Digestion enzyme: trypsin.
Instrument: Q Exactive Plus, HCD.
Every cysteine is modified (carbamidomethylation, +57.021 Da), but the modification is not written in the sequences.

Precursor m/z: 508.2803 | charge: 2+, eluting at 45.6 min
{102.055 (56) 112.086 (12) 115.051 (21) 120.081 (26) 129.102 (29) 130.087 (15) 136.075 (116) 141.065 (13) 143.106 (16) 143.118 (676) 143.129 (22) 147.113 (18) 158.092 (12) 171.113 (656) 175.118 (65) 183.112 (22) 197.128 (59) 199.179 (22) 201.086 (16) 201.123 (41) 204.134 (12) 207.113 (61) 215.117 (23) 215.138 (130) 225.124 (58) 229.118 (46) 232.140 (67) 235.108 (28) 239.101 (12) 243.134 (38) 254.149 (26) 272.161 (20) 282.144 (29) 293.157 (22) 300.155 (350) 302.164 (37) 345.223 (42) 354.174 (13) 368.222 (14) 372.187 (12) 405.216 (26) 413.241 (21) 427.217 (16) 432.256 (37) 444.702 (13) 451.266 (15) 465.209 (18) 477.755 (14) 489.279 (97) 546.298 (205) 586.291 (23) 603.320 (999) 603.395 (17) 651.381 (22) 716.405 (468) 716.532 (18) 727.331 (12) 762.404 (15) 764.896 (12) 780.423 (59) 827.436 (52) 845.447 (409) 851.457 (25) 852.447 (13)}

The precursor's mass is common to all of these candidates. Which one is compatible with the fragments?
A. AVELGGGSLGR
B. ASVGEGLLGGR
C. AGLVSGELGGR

Answer: A
Matched b and y ions stand at 13 for A, 2 for B and 2 for C.

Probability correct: 99%
Peak identities:
| m/z | ion |
|---|---|
| 603.320 | y7 |
| 143.118 | a2 |
| 171.113 | b2 |
| 716.405 | y8 |
| 845.447 | y9 |
| 300.155 | b3 |
| 546.298 | y6 |
| 215.138 | internal-EL-CO |
| 489.279 | y5 |
| 232.140 | y2 |
| 175.118 | y1 |
| 225.124 | internal-EL-H2O |
| 102.055 | immonium E |
| 827.436 | y9-H2O |
| 229.118 | internal-VE |
| 345.223 | y3 |
| 201.123 | internal-SL |
| 243.134 | internal-EL |
| 302.164 | y7(2+) |
| 432.256 | y4 |
| 282.144 | b3-H2O |
| 586.291 | y7-NH3 |
| 215.117 | y2-NH3 |
| 183.112 | internal-SL-H2O |
| 293.157 | y7-H2O(2+) |
| 413.241 | b4 |
| 115.051 | internal-GG |
| 272.161 | a3 |
| 158.092 | y1-NH3 |
| 112.086 | immonium R-NH3 |